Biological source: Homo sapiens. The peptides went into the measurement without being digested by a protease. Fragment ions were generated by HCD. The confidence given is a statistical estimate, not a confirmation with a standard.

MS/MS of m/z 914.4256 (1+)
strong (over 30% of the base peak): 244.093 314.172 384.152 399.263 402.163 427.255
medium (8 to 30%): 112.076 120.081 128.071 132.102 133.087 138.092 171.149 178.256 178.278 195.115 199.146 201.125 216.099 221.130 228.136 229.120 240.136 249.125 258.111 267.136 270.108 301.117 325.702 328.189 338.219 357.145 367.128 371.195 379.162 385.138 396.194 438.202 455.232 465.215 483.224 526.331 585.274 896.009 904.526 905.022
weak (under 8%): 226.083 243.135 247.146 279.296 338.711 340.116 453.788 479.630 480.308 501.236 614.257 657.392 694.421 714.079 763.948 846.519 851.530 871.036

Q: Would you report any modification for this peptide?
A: No, nothing to report.

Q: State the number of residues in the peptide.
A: Residues: 8.

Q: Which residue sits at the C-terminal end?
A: The residue is phenylalanine (F).

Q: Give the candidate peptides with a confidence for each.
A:
1) NEGTVFTF (confidence 0.99)

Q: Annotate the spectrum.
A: 120.081 imm(F), 216.099 a2, 244.093 b2, 249.125 y2-H2O, 267.136 y2, 301.117 b3, 384.152 b4-H2O, 385.138 b4-NH3, 396.194 y3-H2O, 402.163 b4, 483.224 b5-H2O, 501.236 b5

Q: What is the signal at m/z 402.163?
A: m/z: 402.163 | Ion: b4 | Description: the first 4 residues (NEGT), charge 1+

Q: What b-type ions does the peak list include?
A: b2, b3, b4 and b5.

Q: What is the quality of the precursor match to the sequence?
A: theoretical_mz=914.4254; error=+0.2 ppm.

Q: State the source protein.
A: Prolyl endopeptidase (PREP, P48147), residues 295 to 302.